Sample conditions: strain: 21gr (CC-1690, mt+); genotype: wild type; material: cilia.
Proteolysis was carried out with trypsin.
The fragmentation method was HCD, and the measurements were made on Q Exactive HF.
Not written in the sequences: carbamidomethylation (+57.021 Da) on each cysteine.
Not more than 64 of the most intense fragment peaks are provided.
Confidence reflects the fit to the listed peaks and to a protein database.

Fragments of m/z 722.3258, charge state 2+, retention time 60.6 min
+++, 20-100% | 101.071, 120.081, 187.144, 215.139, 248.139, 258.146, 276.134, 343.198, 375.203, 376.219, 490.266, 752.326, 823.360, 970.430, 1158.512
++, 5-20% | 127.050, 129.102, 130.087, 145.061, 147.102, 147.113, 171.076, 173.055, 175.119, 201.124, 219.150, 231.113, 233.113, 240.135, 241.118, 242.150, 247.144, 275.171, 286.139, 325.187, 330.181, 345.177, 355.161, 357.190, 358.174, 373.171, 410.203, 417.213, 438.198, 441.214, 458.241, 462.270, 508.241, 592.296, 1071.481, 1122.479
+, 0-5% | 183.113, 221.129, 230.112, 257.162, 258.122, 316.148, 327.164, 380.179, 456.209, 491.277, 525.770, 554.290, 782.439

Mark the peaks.
101.071 = immonium Q | 120.081 = immonium F | 129.102 = y1-H2O | 130.087 = y1-NH3 | 145.061 = a2 | 147.113 = y1 | 173.055 = b2 | 257.162 = y2-H2O | 258.146 = a3 | 275.171 = y2 | 286.139 = b3 | 345.177 = a4 | 355.161 = b4-H2O | 373.171 = b4 | 376.219 = y3 | 456.209 = b5-H2O | 592.296 = y5 | 752.326 = y6 | 823.360 = y7 | 970.430 = y8 | 1071.481 = y9 | 1158.512 = y10

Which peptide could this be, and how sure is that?
N(deam)GLSTFACSETQK
Match probability: 0.98

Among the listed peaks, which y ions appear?
y1, y2, y3, y5, y6, y7, y8, y9 and y10.

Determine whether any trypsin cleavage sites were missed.
No missed cleavages.